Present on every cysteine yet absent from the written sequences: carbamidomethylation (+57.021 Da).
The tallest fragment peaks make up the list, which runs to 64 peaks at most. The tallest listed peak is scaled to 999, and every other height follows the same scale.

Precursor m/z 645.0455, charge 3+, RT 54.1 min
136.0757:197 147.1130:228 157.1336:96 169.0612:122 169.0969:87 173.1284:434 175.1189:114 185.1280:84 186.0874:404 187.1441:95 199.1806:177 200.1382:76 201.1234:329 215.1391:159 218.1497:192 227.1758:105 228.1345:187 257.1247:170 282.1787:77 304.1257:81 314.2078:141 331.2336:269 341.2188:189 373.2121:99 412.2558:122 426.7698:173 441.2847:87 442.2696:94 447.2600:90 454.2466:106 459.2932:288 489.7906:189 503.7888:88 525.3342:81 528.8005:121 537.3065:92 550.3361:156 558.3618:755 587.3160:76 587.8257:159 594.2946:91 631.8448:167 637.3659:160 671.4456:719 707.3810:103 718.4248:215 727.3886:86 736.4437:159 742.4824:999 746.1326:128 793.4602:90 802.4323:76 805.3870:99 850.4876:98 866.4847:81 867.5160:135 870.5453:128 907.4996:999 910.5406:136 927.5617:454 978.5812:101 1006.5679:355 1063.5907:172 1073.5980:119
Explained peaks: {"y1": 147.1130, "internal AI-CO": 157.1336, "a2": 173.1284, "internal AI": 185.1280, "internal GQ": 186.0874, "internal LL-CO": 199.1806, "y2-H2O": 200.1382, "b2": 201.1234, "y2": 218.1497, "internal LL": 227.1758, "internal VQ": 228.1345, "internal GQA": 257.1247, "b3": 314.2078, "y3": 331.2336, "internal IVQ": 341.2188, "internal QAIV": 412.2558, "y4-H2O": 441.2847, "y4-NH3": 442.2696, "y4": 459.2932, "b11^2": 503.7888, "b5": 550.3361, "y5": 558.3618, "b14^2": 631.8448, "b6": 637.3659, "y6": 671.4456, "b7-H2O": 718.4248, "b7": 736.4437, "y7": 742.4824, "b8": 793.4602, "b9": 850.4876, "y8": 870.5453, "b10": 907.4996, "y9-NH3": 910.5406, "y9": 927.5617, "b11": 1006.5679, "b12": 1063.5907}
Candidate: SLLVHSVGGGVGQAIVQLAK (confidence 99%)
Modifications: none
Elemental formula: C86H149N25O25
Monoisotopic mass: 1932.1156 Da
Mass error: -0.5 ppm
Explained intensity: 75%
Bond coverage: 17 of 19
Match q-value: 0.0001
Protein: Enoyl reductase (ER) domain-containing protein (PSYICH_LOCUS2328, A0A9P0CLS0)
Protein positions: 191-210
Organism: Psylliodes chrysocephalus

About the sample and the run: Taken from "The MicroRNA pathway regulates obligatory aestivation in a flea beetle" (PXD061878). organism=Psylliodes chrysocephalus. The digest was prepared with trypsin. Peptides were fragmented with HCD and the spectra were recorded on Q Exactive.